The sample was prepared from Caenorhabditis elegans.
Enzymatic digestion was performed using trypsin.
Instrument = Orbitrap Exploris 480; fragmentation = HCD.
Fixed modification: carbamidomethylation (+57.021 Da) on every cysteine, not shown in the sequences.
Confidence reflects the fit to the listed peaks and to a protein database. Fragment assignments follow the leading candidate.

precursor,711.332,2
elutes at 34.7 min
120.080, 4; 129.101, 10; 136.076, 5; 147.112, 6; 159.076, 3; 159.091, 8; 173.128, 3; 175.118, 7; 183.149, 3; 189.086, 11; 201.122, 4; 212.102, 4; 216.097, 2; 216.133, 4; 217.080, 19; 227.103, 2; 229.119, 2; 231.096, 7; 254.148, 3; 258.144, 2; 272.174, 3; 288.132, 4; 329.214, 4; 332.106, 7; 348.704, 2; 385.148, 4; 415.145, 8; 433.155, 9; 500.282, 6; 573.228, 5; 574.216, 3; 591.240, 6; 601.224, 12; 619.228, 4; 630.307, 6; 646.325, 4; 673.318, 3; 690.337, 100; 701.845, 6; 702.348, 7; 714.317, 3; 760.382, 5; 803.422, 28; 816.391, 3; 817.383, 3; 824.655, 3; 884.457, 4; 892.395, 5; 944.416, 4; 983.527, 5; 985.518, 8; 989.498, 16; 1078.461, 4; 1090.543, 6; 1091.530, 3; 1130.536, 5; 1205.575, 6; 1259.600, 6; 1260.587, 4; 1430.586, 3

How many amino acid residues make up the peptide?
A total of 12 residues.

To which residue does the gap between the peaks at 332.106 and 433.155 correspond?
A residue mass of 101.048, that of threonine (T), matches the observed gap of 101.049.

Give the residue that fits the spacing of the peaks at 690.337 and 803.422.
Gap: 113.085 | Match: leucine or isoleucine (L/I) | Residue mass: 113.084

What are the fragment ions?
y1 +R at 175.12 | y6 at 690.34 | y7 +I at 803.42 | y8 +W at 989.50 | y9 +T at 1090.54 | y10 +D at 1205.58 | b2 +SE at 217.08 | b3 +D at 332.11 | b4 +T at 433.16 | b5 +W at 619.23 | y6-NH3 at 673.32 | b4-H2O at 415.15 | b5-H2O at 601.22 | a2 at 189.09 | a5 at 591.24 | internal TE at 231.10 | internal TW at 288.13 | Imm-W at 159.09

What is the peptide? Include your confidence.
1) SEDTWIPTETSR	0.99

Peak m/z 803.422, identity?
What appears at m/z 803.422 is y7, namely the last 7 residues (IPTETSR), charge 1+.

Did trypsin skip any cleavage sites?
No missed sites.